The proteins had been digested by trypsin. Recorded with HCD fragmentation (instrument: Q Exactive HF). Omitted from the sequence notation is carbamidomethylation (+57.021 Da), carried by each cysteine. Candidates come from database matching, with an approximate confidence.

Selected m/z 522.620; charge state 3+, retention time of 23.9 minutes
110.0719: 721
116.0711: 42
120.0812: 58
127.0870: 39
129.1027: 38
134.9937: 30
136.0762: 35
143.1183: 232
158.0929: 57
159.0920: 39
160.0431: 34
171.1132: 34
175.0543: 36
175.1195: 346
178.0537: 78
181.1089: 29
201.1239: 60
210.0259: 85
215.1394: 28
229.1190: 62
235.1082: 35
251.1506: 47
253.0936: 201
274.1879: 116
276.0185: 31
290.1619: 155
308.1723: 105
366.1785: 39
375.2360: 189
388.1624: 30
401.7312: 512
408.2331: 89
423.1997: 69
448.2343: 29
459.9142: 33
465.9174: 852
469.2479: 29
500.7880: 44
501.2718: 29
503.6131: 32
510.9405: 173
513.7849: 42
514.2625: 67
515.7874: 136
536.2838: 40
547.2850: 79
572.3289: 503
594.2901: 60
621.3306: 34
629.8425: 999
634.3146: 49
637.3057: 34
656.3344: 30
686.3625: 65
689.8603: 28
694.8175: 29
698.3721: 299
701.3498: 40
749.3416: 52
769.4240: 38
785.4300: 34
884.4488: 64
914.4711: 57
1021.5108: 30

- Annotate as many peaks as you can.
  y11(2+) = 629.8425, y12(3+) = 465.9174, imm. H = 110.0719, y7(2+) = 401.7312, y10(2+) = 572.3289, y1 = 175.1195, y12(2+) = 698.3721, a2 = 143.1183, internal-HD = 253.0936, y3 = 375.2360, b3-H2O = 290.1619, y9(2+) = 515.7874, y2 = 274.1879, b3 = 308.1723, y5 = 547.2850, b4 = 423.1997, y6-NH3 = 686.3625, internal-DL = 229.1190, internal-TV = 201.1239, y1-NH3 = 158.0929, y8-NH3 = 914.4711, internal-LH = 251.1506, b5 = 536.2838, internal-LHD = 366.1785, y11-NH3(2+) = 621.3306, y7-NH3 = 785.4300, b2 = 171.1132, y13(3+) = 503.6131, y12-NH3(2+) = 689.8603

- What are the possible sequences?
  GLHDLVEVRGDTVR
ID confidence: 0.99
Other candidates: none